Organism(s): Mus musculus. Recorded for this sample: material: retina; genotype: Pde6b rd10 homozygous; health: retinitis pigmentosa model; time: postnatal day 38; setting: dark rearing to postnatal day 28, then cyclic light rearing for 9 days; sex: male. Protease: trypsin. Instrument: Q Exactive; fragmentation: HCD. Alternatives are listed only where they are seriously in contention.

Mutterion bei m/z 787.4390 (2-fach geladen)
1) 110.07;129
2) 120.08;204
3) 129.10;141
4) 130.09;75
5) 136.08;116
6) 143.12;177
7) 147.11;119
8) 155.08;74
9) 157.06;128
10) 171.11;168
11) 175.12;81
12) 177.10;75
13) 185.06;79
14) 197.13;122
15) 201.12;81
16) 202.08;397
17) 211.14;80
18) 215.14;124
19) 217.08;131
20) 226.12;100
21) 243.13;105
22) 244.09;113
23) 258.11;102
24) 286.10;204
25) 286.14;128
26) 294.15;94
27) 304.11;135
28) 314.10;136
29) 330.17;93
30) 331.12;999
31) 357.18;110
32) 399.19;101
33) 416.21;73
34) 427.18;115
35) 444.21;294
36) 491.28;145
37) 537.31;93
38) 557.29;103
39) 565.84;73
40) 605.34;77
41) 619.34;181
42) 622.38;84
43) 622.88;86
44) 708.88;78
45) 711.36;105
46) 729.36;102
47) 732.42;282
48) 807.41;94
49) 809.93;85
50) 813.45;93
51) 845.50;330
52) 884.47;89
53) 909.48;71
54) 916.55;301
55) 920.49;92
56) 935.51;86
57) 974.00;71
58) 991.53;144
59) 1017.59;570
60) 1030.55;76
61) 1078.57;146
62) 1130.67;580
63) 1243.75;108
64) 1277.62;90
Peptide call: SNEILTAIIQGMRK, probability 99%
Calculated mass: 1572.8658 Da
Mass error: -1.5 ppm
Share of listed intensity explained: 60%
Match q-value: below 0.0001
Protein match: Importin subunit beta-1 (Kpnb1, P70168)
Protein positions: 170-183
Observed mass: 1572.863 Da
Fragment annotation:
b3: 331.12
y10: 1130.67
y9: 1017.59
b2: 202.08
y7: 845.50
y8: 916.55
b4: 444.21
y6: 732.42
y5: 619.34
y4: 491.28
y1-H2O: 129.10
b3-NH3: 314.10
int(LT): 215.14
int(LT-H2O): 197.13
y1: 147.11
b4-NH3: 427.18
int(NE): 244.09
int(NEI): 357.18
y11: 1243.75
int(EI): 243.13
b7-H2O: 711.36
b5: 557.29
y11(2+) isotope: 622.88
y11(2+): 622.38
b2-NH3: 185.06
y1-NH3: 130.09
y10(2+): 565.84
a4: 416.21